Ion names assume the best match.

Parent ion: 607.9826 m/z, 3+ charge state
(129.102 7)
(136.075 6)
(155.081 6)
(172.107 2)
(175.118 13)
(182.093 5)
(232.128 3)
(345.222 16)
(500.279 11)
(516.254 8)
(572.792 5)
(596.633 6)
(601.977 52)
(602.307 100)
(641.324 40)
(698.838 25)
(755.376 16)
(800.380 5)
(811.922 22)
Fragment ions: 175.118 y1 | 345.222 y3 | 516.254 y8²⁺ | 572.792 y9²⁺ | 641.324 y10²⁺ | 698.838 y11²⁺ | 755.376 y12²⁺ | 811.922 y13²⁺ | 182.093 b2-H2O | 172.107 a2 | 601.977 precursor-H2O³⁺ | 602.307 precursor-NH3³⁺ | 136.075 imm. Y
Best match: QALIDHLHDRYDGLR (99%)
Chemical formula: C79H124N26O24 | Calculated mass: 1820.9282 Da | Bonds covered: 8 of 14 | Source protein: Dihydromonapterin reductase (folM, Q88E36) | Position in protein: 74-88 | Order not fixed by the main ion series: Q1-A2, H8-D12, G13-L14

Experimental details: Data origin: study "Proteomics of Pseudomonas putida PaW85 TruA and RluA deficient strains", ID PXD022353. Material from Pseudomonas putida KT2440 was analysed. Experimental condition: strain: PaW85 (KT2440 isogenic); material: whole cells; genotype: rluA deletion; medium: M9 glucose + casamino acids; time: mid-log phase. Digestion was done with trypsin. Which instrument? LTQ Orbitrap XL.